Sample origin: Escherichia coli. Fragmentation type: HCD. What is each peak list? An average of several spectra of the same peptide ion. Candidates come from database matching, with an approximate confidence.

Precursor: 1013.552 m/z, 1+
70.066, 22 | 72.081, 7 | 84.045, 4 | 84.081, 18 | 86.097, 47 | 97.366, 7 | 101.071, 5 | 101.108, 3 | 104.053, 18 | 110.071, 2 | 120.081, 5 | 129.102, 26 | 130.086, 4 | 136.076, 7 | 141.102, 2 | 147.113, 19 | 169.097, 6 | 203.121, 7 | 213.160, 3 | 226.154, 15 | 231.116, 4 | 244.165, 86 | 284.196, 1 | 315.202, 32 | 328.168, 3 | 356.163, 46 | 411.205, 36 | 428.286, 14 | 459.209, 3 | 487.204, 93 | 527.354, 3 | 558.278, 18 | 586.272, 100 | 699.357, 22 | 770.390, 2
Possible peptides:
1. Q(pyro)MIMVLAPK (firm, 99%)
Matched intensity: 91% | Protein: Translation initiation factor IF-3 (infC, P0A707) | Residues: 169-177 | Protein's organism: Escherichia coli | Order taken from the database: Q1-I3
Identified fragments:
m/z 147.11: y1 +K
m/z 244.17: y2 +P
m/z 315.20: y3 +A
m/z 428.29: y4 +L
m/z 527.35: y5 +V
m/z 356.16: b3 +Q(pyro)MI
m/z 487.20: b4 +M
m/z 586.27: b5 +V
m/z 699.36: b6 +L
m/z 770.39: b7 +A
m/z 129.10: y1-H2O
m/z 226.15: y2-H2O
m/z 84.05: a1
m/z 328.17: a3
m/z 459.21: a4
m/z 558.28: a5
m/z 141.10: int(AP-CO)
m/z 169.10: int(AP)
m/z 203.12: int(MV-CO)
m/z 213.16: int(VL)
m/z 231.12: int(MV)
m/z 284.20: int(VLA)
m/z 70.07: immonium P
m/z 72.08: immonium V
m/z 84.08: immonium K-NH3
m/z 86.10: immonium L/I
m/z 101.11: immonium K
m/z 104.05: immonium M